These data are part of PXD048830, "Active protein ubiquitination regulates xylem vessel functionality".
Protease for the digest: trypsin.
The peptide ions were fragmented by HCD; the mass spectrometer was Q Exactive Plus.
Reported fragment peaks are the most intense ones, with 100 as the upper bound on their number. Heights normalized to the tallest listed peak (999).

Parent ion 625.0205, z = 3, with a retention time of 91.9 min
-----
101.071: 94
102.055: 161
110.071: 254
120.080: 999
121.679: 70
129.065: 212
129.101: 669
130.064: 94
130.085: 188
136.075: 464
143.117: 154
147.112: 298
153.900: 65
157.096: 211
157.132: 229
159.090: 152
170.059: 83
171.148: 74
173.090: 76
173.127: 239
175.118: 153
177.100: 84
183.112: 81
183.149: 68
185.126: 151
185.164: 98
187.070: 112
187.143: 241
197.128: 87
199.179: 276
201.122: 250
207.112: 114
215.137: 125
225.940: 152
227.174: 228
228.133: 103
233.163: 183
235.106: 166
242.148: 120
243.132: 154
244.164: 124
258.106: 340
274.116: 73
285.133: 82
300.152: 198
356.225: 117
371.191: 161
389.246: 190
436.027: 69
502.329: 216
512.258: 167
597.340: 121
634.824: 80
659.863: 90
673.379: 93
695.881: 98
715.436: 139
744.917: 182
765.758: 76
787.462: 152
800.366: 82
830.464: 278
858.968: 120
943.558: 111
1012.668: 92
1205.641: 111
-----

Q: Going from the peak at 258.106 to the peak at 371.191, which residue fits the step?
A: The gap comes to 113.085. The residue that fits is leucine or isoleucine (L/I), residue mass 113.084.

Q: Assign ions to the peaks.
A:
mz,ion
147.112,y1
389.246,y2
502.329,y3
715.436,y5
830.464,y6
943.558,y7
1205.641,y9
659.863,y10(2+)
129.065,b2
258.106,b3
371.191,b4
129.101,y1-18
130.085,y1-17
101.071,a2
300.152,internal-GEL
102.055,imm. E
120.080,imm. F

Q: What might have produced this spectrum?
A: AGELIALDFIDNVIK[GG]K
ID confidence: 99%
Alternative assignments: none close

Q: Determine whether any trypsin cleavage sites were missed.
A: No missed sites.

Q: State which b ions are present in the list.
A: b2, b3 and b4.

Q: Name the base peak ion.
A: Ion imm. F is the peak at m/z 120.080: the immonium ion of phenylalanine.

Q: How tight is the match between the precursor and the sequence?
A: m/z calculated: 625.0192. Resulting error: +2.1 ppm.